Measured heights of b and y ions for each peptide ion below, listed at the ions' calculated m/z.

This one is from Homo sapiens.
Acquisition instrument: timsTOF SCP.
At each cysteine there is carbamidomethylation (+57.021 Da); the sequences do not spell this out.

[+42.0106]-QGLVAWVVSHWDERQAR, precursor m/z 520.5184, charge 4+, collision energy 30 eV
[440.250,1000] b4, [560.301,940] b10++, [895.504,930] b8, [642.316,900] y10++, [926.484,890] y15++,
[659.358,800] y5, [796.435,790] b7, [511.287,420] b5

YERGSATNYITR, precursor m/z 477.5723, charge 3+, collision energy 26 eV
[569.802,1000] y10++, [664.305,993] b6, [506.236,827] b4, [552.314,812] y4, [440.201,797] b8++,
[593.268,767] b5, [297.138,759] b5++, [666.357,714] y5, [879.396,692] b8, [389.251,684] y3,
[765.353,466] b7, [767.405,459] y6, [276.167,391] y2, [1042.459,346] b9

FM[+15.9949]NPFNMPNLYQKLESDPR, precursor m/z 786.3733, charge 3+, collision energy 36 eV
[409.154,1000] b3, [852.922,969] y14++, [295.111,783] b2, [1032.004,682] y17++, [1043.474,667] b17++,
[974.983,651] y16++, [767.318,465] b6, [272.172,403] y2, [474.231,163] y4

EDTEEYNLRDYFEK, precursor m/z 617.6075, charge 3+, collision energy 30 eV
[753.349,1000] y11++, [624.306,920] y9++, [803.873,818] y12++, [688.828,642] y10++, [542.775,602] y8++,
[788.334,540] b12++, [485.753,528] y7++, [346.124,500] b3, [276.155,483] y2, [701.314,477] y5,
[429.211,466] y6++, [970.499,438] y7, [861.386,409] y13++, [586.287,398] y4, [857.415,188] y6

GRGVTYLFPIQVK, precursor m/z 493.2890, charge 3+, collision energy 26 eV
[584.377,1000] y5, [471.267,821] b5, [496.272,717] b9++, [634.331,704] b6, [374.211,497] b7++,
[747.415,455] b7, [894.483,407] b8, [487.324,365] y4, [731.445,338] y6, [374.240,221] y3,
[844.529,207] y7

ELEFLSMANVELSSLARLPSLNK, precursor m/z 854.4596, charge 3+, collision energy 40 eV
[965.525,1000] y18++, [558.325,682] y5, [820.970,672] y15++, [714.414,651] y13++, [519.245,646] b4,
[372.177,580] b3, [1022.067,446] y19++, [922.009,441] y17++, [632.329,405] b5, [719.361,405] b6,
[763.949,385] y14++, [374.240,369] y3, [1011.631,297] y9, [1095.601,297] y20++, [243.134,292] b2,
[671.409,292] y6, [1298.779,287] y12, [827.510,226] y7, [856.489,128] y16++, [1185.695,103] y11

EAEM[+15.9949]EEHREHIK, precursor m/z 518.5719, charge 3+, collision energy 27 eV
[612.793,1000] y9++, [539.275,966] y8++, [712.833,746] y11++, [474.754,610] y7++, [579.230,576] b9++,
[410.233,571] y6++, [677.314,554] y10++, [704.302,491] b11++, [526.298,452] y4, [819.458,345] y6

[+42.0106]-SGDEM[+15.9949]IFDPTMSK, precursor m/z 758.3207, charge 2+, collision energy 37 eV
[431.141,1000] b4, [563.286,756] y5, [691.260,599] b6, [825.381,574] y7, [302.098,568] b3,
[234.145,543] y2, [678.313,467] y6, [466.233,462] y4, [578.176,442] b5, [838.329,437] b7,
[365.185,315] y3, [1329.570,228] y11